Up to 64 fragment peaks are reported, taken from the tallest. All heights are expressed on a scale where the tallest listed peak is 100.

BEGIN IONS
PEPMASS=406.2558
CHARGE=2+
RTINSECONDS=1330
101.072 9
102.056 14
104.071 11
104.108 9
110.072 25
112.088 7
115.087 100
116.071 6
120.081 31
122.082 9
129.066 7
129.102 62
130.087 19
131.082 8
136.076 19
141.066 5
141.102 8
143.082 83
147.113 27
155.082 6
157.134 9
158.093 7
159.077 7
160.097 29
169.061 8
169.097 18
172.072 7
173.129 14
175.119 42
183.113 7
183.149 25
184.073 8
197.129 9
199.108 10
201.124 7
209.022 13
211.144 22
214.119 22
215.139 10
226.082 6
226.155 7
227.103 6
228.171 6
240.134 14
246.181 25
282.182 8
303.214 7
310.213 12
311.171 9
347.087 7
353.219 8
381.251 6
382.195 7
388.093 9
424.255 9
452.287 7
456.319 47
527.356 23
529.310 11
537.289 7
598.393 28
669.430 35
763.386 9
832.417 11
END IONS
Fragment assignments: y1 at 147.113; y2 at 246.181; y4 at 456.319; y5 at 527.356; y6 at 598.393; y7 at 669.430; b2 at 143.082; b3 at 214.119; y1-H2O at 129.102; y1-NH3 at 130.087; y2-H2O at 228.171; a2 at 115.087; int. AAP at 240.134; int. API at 282.182; int. PIV at 310.213; int. AAAP at 311.171; int. AAPI at 353.219; int. APIV at 381.251
ID: AAAAAPIVK
Certainty: 0.99
Close rivals: none
Modifications: none | Molecular formula: C37H66N10O10 | Mass error: +0.9 ppm | Share of listed intensity explained: 50% | Bonds covered: 6 of 8 | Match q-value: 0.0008 | Order not shown by the fragments: P6-I7

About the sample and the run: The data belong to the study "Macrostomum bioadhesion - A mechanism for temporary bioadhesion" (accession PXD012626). Organism of origin: Macrostomum lignano. Conditions of this sample: strain: DV1. The protein sample was treated with trypsin for digestion. Fragmentation by HCD; spectra measured on Q Exactive.